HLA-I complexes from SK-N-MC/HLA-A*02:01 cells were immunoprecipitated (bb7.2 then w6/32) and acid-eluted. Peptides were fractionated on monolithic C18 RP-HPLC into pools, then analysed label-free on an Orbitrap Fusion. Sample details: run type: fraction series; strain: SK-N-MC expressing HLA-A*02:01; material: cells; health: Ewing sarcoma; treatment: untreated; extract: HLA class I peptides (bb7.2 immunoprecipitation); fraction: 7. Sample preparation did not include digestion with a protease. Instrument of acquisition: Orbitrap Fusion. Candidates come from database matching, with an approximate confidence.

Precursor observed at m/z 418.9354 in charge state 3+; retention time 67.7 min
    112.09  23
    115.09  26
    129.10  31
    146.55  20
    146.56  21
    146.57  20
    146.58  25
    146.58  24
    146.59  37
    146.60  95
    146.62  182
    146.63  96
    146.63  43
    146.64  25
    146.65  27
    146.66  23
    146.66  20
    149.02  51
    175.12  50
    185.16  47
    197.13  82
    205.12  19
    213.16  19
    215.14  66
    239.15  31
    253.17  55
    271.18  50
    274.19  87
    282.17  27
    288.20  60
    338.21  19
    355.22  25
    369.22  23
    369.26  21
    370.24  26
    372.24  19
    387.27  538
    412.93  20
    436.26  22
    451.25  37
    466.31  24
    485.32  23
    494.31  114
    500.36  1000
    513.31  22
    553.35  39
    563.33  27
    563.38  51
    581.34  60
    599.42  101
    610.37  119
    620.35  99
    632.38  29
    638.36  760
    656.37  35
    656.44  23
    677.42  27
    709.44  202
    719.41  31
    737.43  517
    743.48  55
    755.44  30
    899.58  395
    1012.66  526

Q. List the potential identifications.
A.
#1 ELLRSGVIVRL (confidence 99%)

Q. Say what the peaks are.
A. y2 288.20; y3 387.27; y4 500.36; y5 599.42; y6 656.44; y7 743.48; y8 899.58; y9 1012.66; y10 2+ 563.38; b6 656.37; b7 755.44; y2-NH3 271.18; y3-H2O 369.26; y3-NH3 370.24; b3-H2O 338.21; b4-H2O 494.31; b5-H2O 581.34; b6-H2O 638.36; b7-H2O 737.43; b7-H2O 2+ 369.22; b10-H2O 2+ 553.35; a2 215.14; prec-H2O 3+ 412.93; int VI-CO 185.16; int VI 213.16; Imm-R-NH3 112.09